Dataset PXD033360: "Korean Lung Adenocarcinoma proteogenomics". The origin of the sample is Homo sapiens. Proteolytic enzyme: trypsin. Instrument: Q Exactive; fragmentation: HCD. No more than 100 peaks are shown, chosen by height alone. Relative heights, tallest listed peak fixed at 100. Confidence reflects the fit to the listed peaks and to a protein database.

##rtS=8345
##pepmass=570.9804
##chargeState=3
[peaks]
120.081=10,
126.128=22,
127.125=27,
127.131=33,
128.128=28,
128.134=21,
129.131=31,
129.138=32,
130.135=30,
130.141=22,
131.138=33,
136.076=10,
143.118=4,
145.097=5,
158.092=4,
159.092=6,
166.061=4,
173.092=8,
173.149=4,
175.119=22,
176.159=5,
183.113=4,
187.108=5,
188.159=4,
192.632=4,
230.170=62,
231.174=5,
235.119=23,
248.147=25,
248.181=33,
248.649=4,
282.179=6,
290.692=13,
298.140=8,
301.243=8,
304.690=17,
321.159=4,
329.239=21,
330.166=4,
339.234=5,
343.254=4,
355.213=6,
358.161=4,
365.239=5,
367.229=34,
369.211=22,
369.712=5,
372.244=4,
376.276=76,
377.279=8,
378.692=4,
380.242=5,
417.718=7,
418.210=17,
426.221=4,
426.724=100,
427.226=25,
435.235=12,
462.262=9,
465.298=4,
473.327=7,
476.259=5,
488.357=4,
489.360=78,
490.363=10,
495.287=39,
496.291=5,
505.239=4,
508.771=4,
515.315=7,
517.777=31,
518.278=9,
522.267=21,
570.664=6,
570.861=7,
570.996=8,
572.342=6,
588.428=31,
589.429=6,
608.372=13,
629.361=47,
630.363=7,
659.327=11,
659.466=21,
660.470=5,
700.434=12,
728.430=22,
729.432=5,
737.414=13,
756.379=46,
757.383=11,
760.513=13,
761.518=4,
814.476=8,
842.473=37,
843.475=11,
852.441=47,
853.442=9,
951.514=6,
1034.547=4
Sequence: [+229.1629]-VWGGVNIPHSPYR, 99%
Mods: a TMT 6/10/11-plex tag on the N-terminus; Formula: C77[13C]4H120N21[15N]O19; Theoretical neutral mass: 1709.9205 Da; Bonds covered: 10 of 12; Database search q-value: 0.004; Protein: Filamin-B (FLNB, O75369); Location: 721-733; Taxon: Homo sapiens; Cleavage: one end was not made by the enzyme; Residues whose order the peaks leave open: P11-Y12
Peak annotations: y1 +R at 175.119; y3 +PY at 435.235; y4 +S at 522.267; y5 +H at 659.327; y5^2+ at 330.166; y6 +P at 756.379; y6^2+ at 378.692; b1 +[+229.1629]-V at 329.239; b2 +W at 515.315; b4 +GG at 629.361; b5 +V at 728.430; b6 +N at 842.473; y1-NH3 at 158.092; y2-NH3 at 321.159; y3-NH3 at 418.210; y4-NH3 at 505.239; y7-NH3 at 852.441; y7-NH3^2+ at 426.724; a1 at 301.243; a5 at 700.434; a6 at 814.476; immonium Y at 136.076; immonium W at 159.092; tag ion at 230.170; reporter at 126.128; reporter at 127.125; reporter at 127.131; reporter at 128.128; reporter at 128.134; reporter at 129.131; reporter at 129.138; reporter at 130.135; reporter at 130.141; reporter at 131.138; tag ion isotope at 231.174; y7-NH3^2+ isotope at 427.226; b4 isotope at 630.363; b5 isotope at 729.432; y6 isotope at 757.383; b6 isotope at 843.475; y7-NH3 isotope at 853.442